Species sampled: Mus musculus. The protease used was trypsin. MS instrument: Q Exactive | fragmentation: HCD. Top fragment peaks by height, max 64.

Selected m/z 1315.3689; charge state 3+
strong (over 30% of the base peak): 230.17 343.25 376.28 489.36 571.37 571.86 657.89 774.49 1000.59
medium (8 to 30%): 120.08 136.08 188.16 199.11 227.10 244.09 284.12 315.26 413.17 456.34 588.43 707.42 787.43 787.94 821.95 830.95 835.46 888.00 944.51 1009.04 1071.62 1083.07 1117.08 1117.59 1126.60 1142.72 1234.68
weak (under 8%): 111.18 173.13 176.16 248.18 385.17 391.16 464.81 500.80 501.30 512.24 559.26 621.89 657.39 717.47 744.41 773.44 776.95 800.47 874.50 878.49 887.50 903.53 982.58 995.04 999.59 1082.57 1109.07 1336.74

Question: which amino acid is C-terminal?
Lysine, i.e. K.

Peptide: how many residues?
30 residues long.

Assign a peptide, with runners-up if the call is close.
[TMT6plex]-IIDK[TMT6plex]VDGDVC[Carbamidomethyl]SLNEFSITGSTYAPEGEVLK[TMT6plex]
Match probability: 99%
Could also be: none found

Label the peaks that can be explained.
120.08 is immonium F, 136.08 is immonium Y, 199.11 is internal PE-28, 227.10 is internal PE, 230.17 is cleaved tag, 244.09 is internal NE, 284.12 is internal PEG, 315.26 is a1, 343.25 is b1, 376.28 is y1, 391.16 is internal NEF, 413.17 is internal PEGE, 456.34 is b2, 464.81 is b4^2+, 489.36 is y2, 500.80 is y7^2+, 512.24 is internal PEGEV, 571.37 is b3, 571.86 is b6^2+, 588.43 is y3, 657.89 is b8^2+, 707.42 is b9^2+, 717.47 is y4, 774.49 is y5, 787.43 is b10^2+, 787.94 is b10^2+ isotope, 821.95 is b11-18^2+, 830.95 is b11^2+, 878.49 is b12-18^2+, 887.50 is b12^2+, 888.00 is b12^2+ isotope, 903.53 is y6, 944.51 is b13^2+, 982.58 is y7-18, 1000.59 is y7, 1009.04 is b14^2+, 1071.62 is y8, 1082.57 is b15^2+, 1083.07 is b15^2+ isotope, 1117.08 is b16-18^2+, 1117.59 is b16-18^2+ isotope, 1142.72 is b6, 1234.68 is y9

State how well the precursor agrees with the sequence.
Expected m/z 1315.3654; deviation +2.6 ppm.

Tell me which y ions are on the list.
y1, y2, y3, y4, y5, y6, y7, y8 and y9.

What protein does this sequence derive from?
Sarcoplasmic/endoplasmic reticulum calcium ATPase 1 (Atp2a1, Q8R429), residues 368 to 397.

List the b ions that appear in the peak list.
b1, b2, b3, b4, b6, b8, b9, b10, b11, b12, b13, b14 and b15.